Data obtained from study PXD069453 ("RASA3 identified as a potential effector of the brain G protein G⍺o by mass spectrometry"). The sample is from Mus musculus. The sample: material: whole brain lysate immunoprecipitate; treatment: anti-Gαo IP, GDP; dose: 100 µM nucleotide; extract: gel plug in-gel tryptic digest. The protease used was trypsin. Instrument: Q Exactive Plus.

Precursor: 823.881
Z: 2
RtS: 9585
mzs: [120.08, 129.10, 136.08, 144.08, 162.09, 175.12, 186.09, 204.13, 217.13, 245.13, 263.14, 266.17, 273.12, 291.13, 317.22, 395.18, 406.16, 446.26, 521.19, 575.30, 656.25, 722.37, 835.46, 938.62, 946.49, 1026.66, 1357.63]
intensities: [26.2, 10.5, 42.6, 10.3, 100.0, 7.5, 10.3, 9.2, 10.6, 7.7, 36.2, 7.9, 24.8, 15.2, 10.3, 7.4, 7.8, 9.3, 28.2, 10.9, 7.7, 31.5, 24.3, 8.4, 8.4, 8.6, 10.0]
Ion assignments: y2 204.13 | y3 317.22 | y4 446.26 | y5 575.30 | y6 722.37 | y7 835.46 | b2 291.13 | b3 406.16 | b4 521.19 | y1-H2O 129.10 | y8-NH3 946.49 | b2-H2O 273.12 | a1 162.09 | a2 263.14 | immonium F 120.08 | immonium Y 136.08
Potential peptides:
#1 [+42.0106]-FTDDYQLFEELGK | 90%
Modifications: acetylation on the N-terminus; Chemical formula: C76H107N15O26; Calculated mass: 1645.7512 Da; Cleavages seen: 9 of 12; From protein: Calcium/calmodulin-dependent protein kinase type II subunit gamma (Camk2g, Q923T9); Residues: 10-22; Observed mass: 1645.747 Da